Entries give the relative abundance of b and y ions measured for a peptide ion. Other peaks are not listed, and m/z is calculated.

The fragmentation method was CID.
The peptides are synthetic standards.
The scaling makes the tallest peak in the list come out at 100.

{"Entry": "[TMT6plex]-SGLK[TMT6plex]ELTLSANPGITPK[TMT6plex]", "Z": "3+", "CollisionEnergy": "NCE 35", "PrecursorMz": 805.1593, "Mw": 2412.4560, "masses": [376.2757, 421.2709, 422.7865, 473.3285, 478.2923, 487.3078, 543.8498, 557.3269, 574.3762, 594.3737, 650.9156, 687.4603, 694.4317, 720.9348, 729.9503, 744.4817, 785.4561, 786.9717, 835.4981, 841.5345, 864.0088, 920.5508, 955.5774, 964.0851, 971.0747, 973.6083, 1026.6145, 1086.6923, 1113.6465, 1187.7400, 1226.7306, 1300.8241, 1327.7783, 1387.8561, 1440.8623, 1458.8932, 1572.9362], "heights": [13, 14, 2, 58, 3, 7, 10, 1, 30, 17, 27, 13, 39, 22, 29, 13, 3, 100, 7, 73, 16, 20, 16, 1, 20, 1, 6, 2, 6, 2, 2, 3, 2, 2, 3, 5, 11], "annotation": ["y1", "y6++", "b4++", "y2", "y7++", "b3", "b6++", "y9++", "y3", "b7++", "b8++", "y4", "b9++", "y12++", "b10++", "y5", "y13++", "b11++", "b12++", "y6", "b13++", "b14++", "y7", "y14++", "b15++", "b5", "y8", "b6", "y9", "b7", "y10", "b8", "y11", "b9", "y12", "b10", "b11"]}

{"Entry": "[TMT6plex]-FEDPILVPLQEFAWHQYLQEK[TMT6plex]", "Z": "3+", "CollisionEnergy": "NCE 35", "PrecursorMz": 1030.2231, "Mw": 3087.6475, "masses": [376.2757, 377.2386, 505.3183, 506.2812, 587.8245, 621.3082, 633.3769, 680.8642, 716.3828, 718.3609, 746.4610, 789.9169, 831.4450, 854.4382, 909.5243, 918.4675, 944.5291, 975.0096, 1037.5829, 1043.5974, 1073.0702, 1090.5725, 1129.6122, 1140.6503, 1172.1042, 1174.6418, 1186.1542, 1228.6462, 1234.6807, 1253.7343, 1292.6755, 1356.7153, 1360.7211, 1381.7928, 1431.7582, 1510.8354, 1578.8267, 1657.9039, 1707.8693, 1728.9410, 1835.9279, 1915.0203], "heights": [12, 5, 11, 13, 10, 90, 17, 6, 4, 4, 23, 12, 20, 4, 49, 4, 43, 3, 23, 84, 7, 25, 8, 2, 19, 50, 1, 13, 100, 5, 17, 7, 21, 3, 15, 4, 6, 2, 3, 6, 2, 5], "annotation": ["y1", "b1", "y2", "b2", "y7++", "b3", "y3", "y8++", "y9++", "b4", "y4", "y10++", "b5", "y11++", "y5", "y12++", "b6", "y13++", "y6", "b7", "y15++", "b16++", "y16++", "b8", "b17++", "y7", "y17++", "b18++", "y18++", "b9", "b19++", "y20++", "y8", "b10", "y9", "b11", "y10", "b12", "y11", "b13", "y12", "b14"]}

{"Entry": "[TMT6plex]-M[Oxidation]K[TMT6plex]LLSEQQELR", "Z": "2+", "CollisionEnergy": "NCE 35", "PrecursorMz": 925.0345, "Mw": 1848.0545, "masses": [288.2030, 377.2056, 417.2456, 545.3042, 673.3628, 716.9153, 734.4635, 736.9354, 781.4366, 802.4053, 837.9787, 847.5475, 889.4374, 960.6317, 1002.5214, 1047.6637, 1115.6055, 1176.7063, 1304.7648, 1432.8234, 1472.8634, 1561.8660, 1674.9501], "heights": [26, 14, 6, 6, 100, 14, 14, 26, 31, 31, 31, 86, 57, 31, 40, 11, 26, 63, 14, 14, 17, 51, 49], "annotation": ["y2", "b1", "y3", "y4", "y5", "b8++", "b2", "y10++", "b9++", "y6", "b10++", "b3", "y7", "b4", "y8", "b5", "y9", "b6", "b7", "b8", "y10", "b9", "b10"]}

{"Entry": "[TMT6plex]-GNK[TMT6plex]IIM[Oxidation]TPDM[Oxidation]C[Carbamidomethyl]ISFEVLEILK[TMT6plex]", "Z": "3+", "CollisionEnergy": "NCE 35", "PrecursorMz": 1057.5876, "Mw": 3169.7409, "masses": [376.2757, 472.3231, 489.3598, 492.8340, 566.3516, 602.4438, 616.8755, 710.4366, 722.9153, 731.4865, 758.4925, 790.4520, 796.4330, 844.5705, 863.9697, 871.5765, 876.4484, 921.4832, 932.9904, 943.6389, 970.0095, 976.5064, 984.6606, 1020.5334, 1072.6815, 1094.0510, 1114.5619, 1131.6960, 1150.5931, 1164.0961, 1207.1351, 1219.7500, 1220.6382, 1232.7437, 1285.1594, 1306.7820, 1341.7015, 1398.2435, 1419.8661, 1444.8234, 1579.8967, 1726.9321, 1841.9590, 1939.0118], "heights": [44, 16, 53, 16, 9, 38, 16, 3, 28, 41, 6, 3, 12, 69, 9, 19, 25, 12, 38, 38, 22, 19, 25, 38, 19, 3, 56, 38, 3, 56, 3, 22, 66, 19, 100, 53, 28, 25, 9, 12, 6, 16, 9, 9], "annotation": ["y1", "y6++", "y2", "b5++", "b6++", "y3", "b7++", "y10++", "b9++", "y4", "b3", "y11++", "b10++", "y5", "y12++", "b4", "b11++", "y13++", "b12++", "y6", "y14++", "b13++", "b5", "y15++", "y7", "y16++", "b15++", "b6", "y17++", "b16++", "y18++", "y8", "b17++", "b7", "b18++", "y9", "b19++", "b20++", "y10", "b9", "y11", "y12", "y13", "y14"]}

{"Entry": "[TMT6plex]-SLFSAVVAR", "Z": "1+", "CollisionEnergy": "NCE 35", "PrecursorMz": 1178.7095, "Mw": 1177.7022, "masses": [430.2863, 444.2929, 515.3300, 577.3547, 602.3621, 664.3867, 735.4238, 749.4304, 834.4922, 862.5145, 933.5607, 1004.5978], "heights": [7, 1, 2, 16, 2, 24, 63, 3, 100, 5, 86, 62], "annotation": ["b2", "y4", "y5", "b3", "y6", "b4", "b5", "y7", "b6", "y8", "b7", "b8"]}

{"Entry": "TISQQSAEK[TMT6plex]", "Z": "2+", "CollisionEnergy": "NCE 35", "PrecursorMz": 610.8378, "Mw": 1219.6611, "masses": [215.1390, 302.1711, 376.2757, 396.2267, 430.2296, 460.2560, 503.7720, 505.3183, 558.2882, 560.3140, 576.3555, 645.3203, 663.3875, 716.3574, 791.4460, 845.4000, 919.5046, 1006.5367], "heights": [6, 1, 51, 7, 5, 9, 100, 62, 22, 4, 35, 8, 59, 8, 27, 9, 4, 16], "annotation": ["b2", "b3", "y1", "y5++", "b4", "y6++", "y7++", "y2", "b5", "y8++", "y3", "b6", "y4", "b7", "y5", "b8", "y6", "y7"]}

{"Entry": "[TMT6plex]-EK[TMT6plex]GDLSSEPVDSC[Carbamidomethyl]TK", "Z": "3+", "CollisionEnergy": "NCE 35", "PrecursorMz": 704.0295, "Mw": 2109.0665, "masses": [248.1605, 359.2128, 387.2497, 403.6893, 408.1911, 444.7632, 468.2106, 495.2232, 501.3052, 511.7266, 544.8212, 588.3373, 610.2501, 652.8585, 669.2981, 716.4707, 750.9191, 773.4922, 806.3713, 808.4326, 851.9486, 876.4378, 888.5191, 931.9639, 935.4139, 982.4878, 1001.6031, 1022.4459, 1088.6353, 1109.4779, 1175.6672, 1222.5620, 1304.7098], "heights": [6, 4, 1, 1, 4, 86, 1, 32, 10, 1, 15, 13, 8, 57, 5, 2, 19, 1, 20, 100, 10, 4, 6, 9, 2, 6, 3, 3, 2, 2, 1, 12, 7], "annotation": ["y2", "b1", "b3++", "y7++", "y3", "b4++", "y8++", "y4", "b5++", "y9++", "b6++", "b7++", "y5", "b8++", "y12++", "b2", "b10++", "b3", "y7", "b11++", "b12++", "y14++", "b4", "b13++", "y8", "b14++", "b5", "y9", "b6", "y10", "b7", "y11", "b8"]}